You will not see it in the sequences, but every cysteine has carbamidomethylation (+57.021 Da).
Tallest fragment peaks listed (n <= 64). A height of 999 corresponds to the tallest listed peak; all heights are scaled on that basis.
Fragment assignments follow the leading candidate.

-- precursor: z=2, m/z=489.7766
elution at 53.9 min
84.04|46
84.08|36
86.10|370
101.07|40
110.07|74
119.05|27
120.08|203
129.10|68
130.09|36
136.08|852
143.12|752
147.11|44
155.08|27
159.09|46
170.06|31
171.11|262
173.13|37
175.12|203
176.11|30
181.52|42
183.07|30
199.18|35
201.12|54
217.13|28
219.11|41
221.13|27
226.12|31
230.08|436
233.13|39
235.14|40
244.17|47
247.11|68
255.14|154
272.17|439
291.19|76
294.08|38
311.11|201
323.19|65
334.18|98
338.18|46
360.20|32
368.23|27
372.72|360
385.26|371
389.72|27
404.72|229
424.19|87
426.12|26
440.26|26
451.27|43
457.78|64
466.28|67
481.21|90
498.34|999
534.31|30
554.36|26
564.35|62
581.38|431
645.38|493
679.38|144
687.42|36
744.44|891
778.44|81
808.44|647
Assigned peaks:
  86.10 imm L/I
  136.08 imm Y
  143.12 a(2)
  171.11 b(2)
  175.12 y(1)
  255.14 y(2)-NH3
  272.17 y(2)
  291.19 y(5)-CH4SO++
  311.11 internal YM[+15.9949]
  323.19 y(5)++
  334.18 b(3)
  368.23 y(3)-NH3
  372.72 y(6)-CH4SO++
  385.26 y(3)
  404.72 y(6)++
  424.19 internal YM[+15.9949]I
  457.78 prec-CH4SO++
  481.21 b(4)
  498.34 y(4)
  581.38 y(5)-CH4SO
  645.38 y(5)
  744.44 y(6)-CH4SO
  808.44 y(6)
Rank 1: AVYM[+15.9949]ILPR
Conf.: secure, 99%
PTMs: oxidation on M4 | Intensity explained: 78% | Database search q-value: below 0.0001 | Protein: Serine/threonine-protein kinase WNG1 (ROP35, A0A7J6K7Y0) | Protein positions: 438-445 | Measured neutral mass: 977.539 Da | Residues the ladder does not order: A1-V2
Further peaks fit a co-eluting peptide: EAVDILYR (2+, m/z 489.77): y(2) 338.18, y(3) 451.27, y(4) 564.35, y(5) 679.38, y(6) 778.44

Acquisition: Sample: Toxoplasma gondii ME49. The protease here was trypsin. Data acquired on Orbitrap Eclipse.